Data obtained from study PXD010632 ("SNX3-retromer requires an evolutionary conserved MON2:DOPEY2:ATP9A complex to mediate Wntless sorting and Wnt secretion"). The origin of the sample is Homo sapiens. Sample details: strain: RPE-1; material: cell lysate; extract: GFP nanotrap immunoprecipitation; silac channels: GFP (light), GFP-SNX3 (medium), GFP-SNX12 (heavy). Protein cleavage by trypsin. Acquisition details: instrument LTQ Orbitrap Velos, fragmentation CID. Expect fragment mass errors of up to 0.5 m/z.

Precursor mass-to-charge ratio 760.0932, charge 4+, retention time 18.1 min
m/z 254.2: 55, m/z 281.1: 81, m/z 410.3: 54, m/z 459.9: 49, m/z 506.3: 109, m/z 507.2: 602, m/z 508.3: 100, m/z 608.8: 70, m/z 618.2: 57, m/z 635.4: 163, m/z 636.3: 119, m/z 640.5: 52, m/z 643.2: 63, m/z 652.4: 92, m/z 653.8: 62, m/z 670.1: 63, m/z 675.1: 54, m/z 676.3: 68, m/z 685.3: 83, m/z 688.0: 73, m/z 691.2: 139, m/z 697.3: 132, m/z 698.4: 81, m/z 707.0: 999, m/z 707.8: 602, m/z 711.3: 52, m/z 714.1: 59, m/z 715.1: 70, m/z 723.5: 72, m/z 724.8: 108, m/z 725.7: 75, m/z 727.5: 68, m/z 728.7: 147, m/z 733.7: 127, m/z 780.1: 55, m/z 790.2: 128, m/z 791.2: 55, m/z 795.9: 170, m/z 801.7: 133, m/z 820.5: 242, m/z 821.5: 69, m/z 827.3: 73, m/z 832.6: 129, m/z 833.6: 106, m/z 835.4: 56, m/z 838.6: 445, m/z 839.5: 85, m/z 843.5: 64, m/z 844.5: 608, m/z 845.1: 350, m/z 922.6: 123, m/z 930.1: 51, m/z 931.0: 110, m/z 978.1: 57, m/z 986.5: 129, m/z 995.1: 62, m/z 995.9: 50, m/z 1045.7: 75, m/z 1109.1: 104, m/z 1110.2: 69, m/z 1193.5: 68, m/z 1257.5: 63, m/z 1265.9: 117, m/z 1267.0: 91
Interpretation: QPR[+10.0083]EDGNEEDK[+8.0142]ENQGDETQGQQPPQR[+10.0083] (secure)
Mods: a heavy SILAC label on R3, a heavy SILAC label on K11 and a heavy SILAC label on R26
Calculated mass: 3036.3400 Da
Share of listed intensity explained: 28%
Cleavages seen: 8 of 25
Source protein: Y-box-binding protein 1 (YBX1, P67809)
Protein positions: 254-279
Taxon: Homo sapiens
Stretches of unproven order: Q1-E12, N13-Q14, G15-E17, G20-Q21, P24-R26
Peaks accounted for:
m/z 254.2: 55 "y4^2", m/z 281.1: 81 "?", m/z 410.3: 54 "y3", m/z 459.9: 49 "?", m/z 506.3: 109 "?", m/z 507.2: 602 "y4", m/z 508.3: 100 "y4 13C", m/z 608.8: 70 "?", m/z 618.2: 57 "?", m/z 635.4: 163 "y5", m/z 636.3: 119 "?", m/z 640.5: 52 "?", m/z 643.2: 63 "?", m/z 652.4: 92 "?", m/z 653.8: 62 "?", m/z 670.1: 63 "?", m/z 675.1: 54 "?", m/z 676.3: 68 "?", m/z 685.3: 83 "?", m/z 688.0: 73 "?", m/z 691.2: 139 "?", m/z 697.3: 132 "b18^3", m/z 698.4: 81 "?", m/z 707.0: 999 "?", m/z 707.8: 602 "?", m/z 711.3: 52 "?", m/z 714.1: 59 "?", m/z 715.1: 70 "?", m/z 723.5: 72 "b12^2", m/z 724.8: 108 "?", m/z 725.7: 75 "?", m/z 727.5: 68 "?", m/z 728.7: 147 "?", m/z 733.7: 127 "?", m/z 780.1: 55 "?", m/z 790.2: 128 "?", m/z 791.2: 55 "?", m/z 795.9: 170 "?", m/z 801.7: 133 "y21^3 or b21^3", m/z 820.5: 242 "y7", m/z 821.5: 69 "y7 13C", m/z 827.3: 73 "?", m/z 832.6: 129 "?", m/z 833.6: 106 "?", m/z 835.4: 56 "b14-H2O^2", m/z 838.6: 445 "?", m/z 839.5: 85 "?", m/z 843.5: 64 "?", m/z 844.5: 608 "b14^2", m/z 845.1: 350 "?", m/z 922.6: 123 "?", m/z 930.1: 51 "?", m/z 931.0: 110 "?", m/z 978.1: 57 "y17-H2O^2", m/z 986.5: 129 "?", m/z 995.1: 62 "b17^2", m/z 995.9: 50 "?", m/z 1045.7: 75 "b18^2", m/z 1109.1: 104 "?", m/z 1110.2: 69 "?", m/z 1193.5: 68 "?", m/z 1257.5: 63 "?", m/z 1265.9: 117 "?", m/z 1267.0: 91 "?"